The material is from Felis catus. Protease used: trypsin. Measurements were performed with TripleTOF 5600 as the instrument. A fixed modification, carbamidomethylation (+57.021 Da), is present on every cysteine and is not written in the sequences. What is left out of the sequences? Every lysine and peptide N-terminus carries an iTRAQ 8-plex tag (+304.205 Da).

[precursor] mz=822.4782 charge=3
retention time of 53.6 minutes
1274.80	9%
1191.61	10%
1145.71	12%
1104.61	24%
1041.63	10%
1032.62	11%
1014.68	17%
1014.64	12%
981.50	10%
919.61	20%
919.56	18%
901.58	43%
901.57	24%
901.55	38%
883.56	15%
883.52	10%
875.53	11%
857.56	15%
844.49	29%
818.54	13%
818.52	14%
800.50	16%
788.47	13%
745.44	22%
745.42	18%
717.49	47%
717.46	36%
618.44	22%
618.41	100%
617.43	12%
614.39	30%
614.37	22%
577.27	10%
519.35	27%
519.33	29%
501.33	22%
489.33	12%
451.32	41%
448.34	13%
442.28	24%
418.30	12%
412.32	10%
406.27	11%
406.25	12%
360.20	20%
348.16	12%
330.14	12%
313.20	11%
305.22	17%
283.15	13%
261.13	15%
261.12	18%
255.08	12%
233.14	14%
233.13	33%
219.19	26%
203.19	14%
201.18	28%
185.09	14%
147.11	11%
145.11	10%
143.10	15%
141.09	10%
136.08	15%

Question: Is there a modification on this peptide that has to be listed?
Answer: No modifications to list.

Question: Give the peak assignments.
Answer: 136.08 = immonium Y, 451.32 = y1+, 501.33 = b2-H2O+, 519.35 = b2+, 618.41 = b3+, 717.49 = b4+, 745.42 = y3+, 818.52 = b5+, 844.49 = y4+, 901.57 = b6-H2O+, 919.56 = b6+, 1014.64 = b7-H2O+, 1104.61 = y6+, 1274.80 = b9+

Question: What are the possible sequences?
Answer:
* TIVVTTILESPYVMYK [firm]